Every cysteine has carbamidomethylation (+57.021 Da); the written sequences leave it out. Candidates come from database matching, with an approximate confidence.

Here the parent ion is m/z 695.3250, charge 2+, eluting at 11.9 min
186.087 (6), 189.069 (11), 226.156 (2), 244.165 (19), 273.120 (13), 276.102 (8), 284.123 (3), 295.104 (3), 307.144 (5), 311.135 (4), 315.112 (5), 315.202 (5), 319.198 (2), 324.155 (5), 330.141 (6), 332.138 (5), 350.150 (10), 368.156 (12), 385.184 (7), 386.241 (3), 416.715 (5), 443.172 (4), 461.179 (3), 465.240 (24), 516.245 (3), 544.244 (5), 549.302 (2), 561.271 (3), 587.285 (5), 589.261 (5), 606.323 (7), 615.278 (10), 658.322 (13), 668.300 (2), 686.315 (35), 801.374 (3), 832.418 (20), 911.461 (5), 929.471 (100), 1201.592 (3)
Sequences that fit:
  GMSGQPPEGYAAPK, 99%
Theoretical neutral mass: 1388.6395 Da; Intensity explained: 79%; Order not shown by the fragments: G1-M2, G4-Q5, P7-E8, P13-K14
Matched peaks:
- y2, 244.165
- y3, 315.202
- y4, 386.241
- y5, 549.302
- y6, 606.323
- y8, 832.418
- y8++, 416.715
- y9, 929.471
- y9++, 465.240
- y12, 1201.592
- b2, 189.069
- b3, 276.102
- b5, 461.179
- y2-H2O, 226.156
- y9-H2O, 911.461
- b4-H2O, 315.112
- b5-H2O, 443.172
- p-H2O++, 686.315
- internal GQ, 186.087
- internal SGQ, 273.120
- internal PEG, 284.123
- internal PPE, 324.155
- internal PPEGY, 544.244
- internal PEGYAA, 589.261
- internal PPEGYA, 615.278

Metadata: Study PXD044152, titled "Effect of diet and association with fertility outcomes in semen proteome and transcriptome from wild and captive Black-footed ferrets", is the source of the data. Taxonomy: Mustela nigripes. Semen from wild and captive black-footed ferrets kept on different diets (wild prairie dog diet, control horsemeat diet, vitamin E supplemented diet, carcass diet) was profiled by proteomics and transcriptomics to explore links between diet, captivity and fertility. For proteomics, semen from animals of the same diet group was pooled because protein amounts were small. Sample conditions: material: semen (pooled by diet group); method: C18 nanoLC 60 min, Orbitrap Exploris 480, data-dependent acquisition. enzyme=trypsin.